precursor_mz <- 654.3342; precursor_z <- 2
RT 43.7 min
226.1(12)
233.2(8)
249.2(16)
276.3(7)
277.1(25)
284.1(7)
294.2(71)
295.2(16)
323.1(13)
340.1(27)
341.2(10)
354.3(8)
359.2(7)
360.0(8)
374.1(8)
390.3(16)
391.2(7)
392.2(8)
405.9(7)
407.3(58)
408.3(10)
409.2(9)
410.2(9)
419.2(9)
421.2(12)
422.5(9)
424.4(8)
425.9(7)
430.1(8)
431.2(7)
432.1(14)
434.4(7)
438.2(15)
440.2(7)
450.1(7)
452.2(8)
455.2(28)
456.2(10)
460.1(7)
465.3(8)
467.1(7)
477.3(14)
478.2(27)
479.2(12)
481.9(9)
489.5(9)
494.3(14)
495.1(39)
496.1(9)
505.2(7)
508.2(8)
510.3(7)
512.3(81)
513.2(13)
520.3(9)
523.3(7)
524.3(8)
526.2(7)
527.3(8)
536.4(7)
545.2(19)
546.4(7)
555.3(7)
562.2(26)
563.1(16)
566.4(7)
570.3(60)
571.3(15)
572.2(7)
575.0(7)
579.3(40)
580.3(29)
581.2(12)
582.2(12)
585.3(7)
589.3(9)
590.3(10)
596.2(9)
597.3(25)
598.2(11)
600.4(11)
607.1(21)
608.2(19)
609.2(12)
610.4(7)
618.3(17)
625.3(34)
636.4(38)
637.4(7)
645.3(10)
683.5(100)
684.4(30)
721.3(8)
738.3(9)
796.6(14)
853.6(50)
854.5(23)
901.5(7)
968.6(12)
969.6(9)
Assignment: [Gln->pyro-Glu]-QNNDGILYLFK (99%)
Formula: C61H90N14O18
Calculated mass: 1306.6558 Da
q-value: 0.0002
Precursor neutral mass: 1306.654 Da
Fragment matches:
mz,ion
226.1,b2
277.1,y2-NH3
294.2,y2
323.1,b3-NH3
340.1,b3
390.3,y3-NH3
407.3,y3
408.3,y3 iso1
438.2,b4-NH3
455.2,b4
456.2,b4 iso1
494.3,b5-H2O
495.1,b5-NH3
496.1,b5-NH3 iso1
512.3,b5
513.2,b5 iso1
570.3,y4
571.3,y4 iso1
625.3,b6
645.3,p-H2O^2
683.5,y5
684.4,y5 iso1
721.3,b7-NH3
738.3,b7
796.6,y6
853.6,y7
854.5,y7 iso1
901.5,b8
968.6,y8
969.6,y8 iso1

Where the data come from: Recorded for this sample: organism: enrichment culture (Acetobacterium wieringae and Comamonas sp.); material: cells; medium: H2/bicarbonate minimal medium; treatment: no isoprene; time: 10 days. Protease: trypsin. The measurements used Orbitrap Fusion Lumos as the mass spectrometer and HCD for fragmentation. Low-resolution MS/MS; allow 0.5 m/z on fragment masses.